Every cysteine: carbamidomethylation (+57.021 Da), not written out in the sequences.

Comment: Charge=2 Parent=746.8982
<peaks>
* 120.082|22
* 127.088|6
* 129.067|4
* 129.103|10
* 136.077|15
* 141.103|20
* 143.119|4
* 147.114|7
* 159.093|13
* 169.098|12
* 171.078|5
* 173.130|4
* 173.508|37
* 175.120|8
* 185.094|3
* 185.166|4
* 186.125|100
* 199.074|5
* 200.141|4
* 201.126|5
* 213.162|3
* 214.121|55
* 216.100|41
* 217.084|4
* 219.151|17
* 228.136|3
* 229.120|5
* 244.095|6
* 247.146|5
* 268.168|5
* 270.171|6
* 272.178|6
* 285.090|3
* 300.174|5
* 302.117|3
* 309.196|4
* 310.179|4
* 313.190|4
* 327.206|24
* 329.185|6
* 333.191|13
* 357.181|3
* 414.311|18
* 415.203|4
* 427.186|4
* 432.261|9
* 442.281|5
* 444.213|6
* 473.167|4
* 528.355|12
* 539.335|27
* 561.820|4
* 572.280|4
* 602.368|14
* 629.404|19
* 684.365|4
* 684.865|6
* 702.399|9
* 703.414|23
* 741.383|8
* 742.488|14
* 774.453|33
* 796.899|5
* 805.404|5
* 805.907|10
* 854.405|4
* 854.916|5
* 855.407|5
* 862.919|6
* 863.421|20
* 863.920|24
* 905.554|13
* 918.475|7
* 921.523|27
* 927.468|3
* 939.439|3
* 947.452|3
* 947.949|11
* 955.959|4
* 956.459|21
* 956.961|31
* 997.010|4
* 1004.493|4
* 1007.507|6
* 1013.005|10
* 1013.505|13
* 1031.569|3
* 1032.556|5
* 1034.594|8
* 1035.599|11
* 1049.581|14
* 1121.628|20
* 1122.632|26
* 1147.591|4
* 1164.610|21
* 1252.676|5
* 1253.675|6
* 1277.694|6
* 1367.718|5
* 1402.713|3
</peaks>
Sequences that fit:
1) TNLDQFATGLVGTR - 0.99
Precursor mass error: +9.2 ppm
Matched intensity: 26%
From protein: Urea amidolyase (DUR1,2, P32528)
Location: 129-142
Observed mass: 1491.782 Da
Stretches of unproven order: T1-N2, G9-L10, G12-T13
What each peak is: 175.12 [y1]; 333.19 [y3]; 432.26 [y4]; 602.37 [y6]; 703.41 [y7]; 774.45 [y8]; 921.52 [y9]; 1049.58 [y10]; 1164.61 [y11]; 1277.69 [y12]; 216.10 [b2]; 329.19 [b3]; 444.21 [b4]; 1031.57 [y10-H2O]; 1032.56 [y10-NH3]; 1147.59 [y11-NH3]; 199.07 [b2-NH3]; 427.19 [b4-NH3]; 327.21 [int GLVG]; 357.18 [int LDQ]; 120.08 [imm F]

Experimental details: Sample from Saccharomyces cerevisiae. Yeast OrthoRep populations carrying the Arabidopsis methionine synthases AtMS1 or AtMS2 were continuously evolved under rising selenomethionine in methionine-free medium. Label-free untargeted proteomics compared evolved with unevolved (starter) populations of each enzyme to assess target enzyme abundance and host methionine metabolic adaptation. Conditions of this sample: method: nano C18 LC, Orbitrap Fusion DDA, label-free. The sample was digested using trypsin. The technique used to fragment the peptides was HCD.